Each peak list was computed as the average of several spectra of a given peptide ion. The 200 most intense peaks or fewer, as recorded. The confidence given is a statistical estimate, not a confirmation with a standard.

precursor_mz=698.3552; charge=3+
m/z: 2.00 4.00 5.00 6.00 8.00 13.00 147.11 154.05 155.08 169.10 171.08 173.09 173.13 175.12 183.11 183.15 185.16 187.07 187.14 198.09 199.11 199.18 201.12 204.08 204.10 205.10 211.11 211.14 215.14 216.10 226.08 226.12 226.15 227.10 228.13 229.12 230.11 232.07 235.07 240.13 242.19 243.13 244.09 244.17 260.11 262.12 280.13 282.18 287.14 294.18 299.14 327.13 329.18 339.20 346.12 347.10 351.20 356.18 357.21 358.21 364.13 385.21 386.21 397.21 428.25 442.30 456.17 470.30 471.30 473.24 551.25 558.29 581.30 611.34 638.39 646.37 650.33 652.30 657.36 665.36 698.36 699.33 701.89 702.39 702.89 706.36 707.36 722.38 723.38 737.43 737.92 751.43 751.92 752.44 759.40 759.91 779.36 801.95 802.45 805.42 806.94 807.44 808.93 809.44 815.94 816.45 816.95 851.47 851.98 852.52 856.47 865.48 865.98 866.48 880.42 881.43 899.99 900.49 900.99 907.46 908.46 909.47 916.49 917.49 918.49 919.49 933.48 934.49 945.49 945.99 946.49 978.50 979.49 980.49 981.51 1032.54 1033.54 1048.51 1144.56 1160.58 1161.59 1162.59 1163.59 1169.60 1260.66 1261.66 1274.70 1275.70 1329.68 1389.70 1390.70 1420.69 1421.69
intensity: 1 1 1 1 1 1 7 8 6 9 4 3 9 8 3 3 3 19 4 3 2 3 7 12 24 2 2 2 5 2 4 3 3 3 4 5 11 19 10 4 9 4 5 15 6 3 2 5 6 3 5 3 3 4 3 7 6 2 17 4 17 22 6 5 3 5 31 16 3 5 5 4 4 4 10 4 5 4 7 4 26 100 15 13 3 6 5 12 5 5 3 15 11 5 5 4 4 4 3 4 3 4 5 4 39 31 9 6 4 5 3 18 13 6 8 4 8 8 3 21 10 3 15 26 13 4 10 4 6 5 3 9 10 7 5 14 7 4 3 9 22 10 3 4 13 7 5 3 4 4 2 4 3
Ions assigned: 698.36 (precursor+++), 907.46 (y(9)), 722.38 (y(7)), 230.11 (b(2)), 979.49 (y(10) isotope), 908.46 (y(9) isotope), 978.50 (y(10)), 657.36 (b(7)), 980.49 (y(10) 2nd isotope), 147.11 (y(1)), 287.14 (b(3)), 351.20 (y(3)), 981.51 (y(10) 3rd isotope), 723.38 (y(7) isotope), 665.36 (y(6)), 558.29 (b(6)), 294.18 (y(2)), 909.47 (y(9) 2nd isotope)
Putative peptide: TQGVTAVIEN[Deamidated]TAGQGSNLGFK, probability 90%
Calculated monoisotopic mass: 2092.0437 Da
Intensity explained: 13%
Bonds covered: 11 of 20
Order not shown by the fragments: T1-Q2, V4-A6, I8-T11, G13-Q14, S16-L18

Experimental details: The sample comes from Escherichia coli. The data were collected using HCD fragmentation.